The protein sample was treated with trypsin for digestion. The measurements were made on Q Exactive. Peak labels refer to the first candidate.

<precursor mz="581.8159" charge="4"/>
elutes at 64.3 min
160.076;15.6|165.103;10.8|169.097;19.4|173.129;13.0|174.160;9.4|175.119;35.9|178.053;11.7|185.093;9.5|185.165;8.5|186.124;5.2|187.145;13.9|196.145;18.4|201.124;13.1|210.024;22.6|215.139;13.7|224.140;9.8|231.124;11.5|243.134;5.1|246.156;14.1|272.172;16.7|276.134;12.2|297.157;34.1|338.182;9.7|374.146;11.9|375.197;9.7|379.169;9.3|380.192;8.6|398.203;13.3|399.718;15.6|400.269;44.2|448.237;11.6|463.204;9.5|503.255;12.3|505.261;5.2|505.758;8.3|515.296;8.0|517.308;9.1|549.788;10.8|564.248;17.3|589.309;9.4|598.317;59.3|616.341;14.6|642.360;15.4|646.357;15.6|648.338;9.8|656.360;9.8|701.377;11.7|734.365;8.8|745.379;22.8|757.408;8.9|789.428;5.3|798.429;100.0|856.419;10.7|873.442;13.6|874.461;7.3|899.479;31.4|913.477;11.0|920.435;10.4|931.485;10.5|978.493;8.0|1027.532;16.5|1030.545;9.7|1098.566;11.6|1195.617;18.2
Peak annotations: y1 +R at 175.119; y2 +P at 272.172; y3 +K at 400.269; y4 +D at 515.296; y5 +W at 701.377; y6 +P at 798.429; y6^2 at 399.718; y7 +T at 899.479; y8 +Q at 1027.532; y9 +A at 1098.566; y9^2 at 549.788; y10 +P at 1195.617; y10^2 at 598.317; b2 +FQ at 276.134; b4 +KI at 517.308; b5 +E at 646.357; b8 +PST at 931.485; b9 +V at 1030.545; y8-18^2 at 505.261; y8-17^2 at 505.758; y10-18^2 at 589.309; b8-18 at 913.477; internal PA at 169.097; internal TV-28 at 173.129; internal PS at 185.093; internal TV at 201.124; internal IE-28 at 215.139; internal IE at 243.134; internal PAQ at 297.157; internal PAQT at 398.203
Putative peptide: FQKIEPSTVVPAQTPWDKPR [confident, 99%]
Modified residues: none; Calculated mass: 2323.2325 Da; Precursor error: +0.9 ppm; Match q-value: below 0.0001; Order not shown by the fragments: F1-Q2, K3-I4, P6-T8
Probable second peptide in the scan: ADKEIVTLQELQEAR (3+), giving y2 at 246.156; y3 at 375.197; y4 at 503.255; y5 at 616.341; b6 at 656.360; y6 at 745.379; b7 at 757.408; y7 at 873.442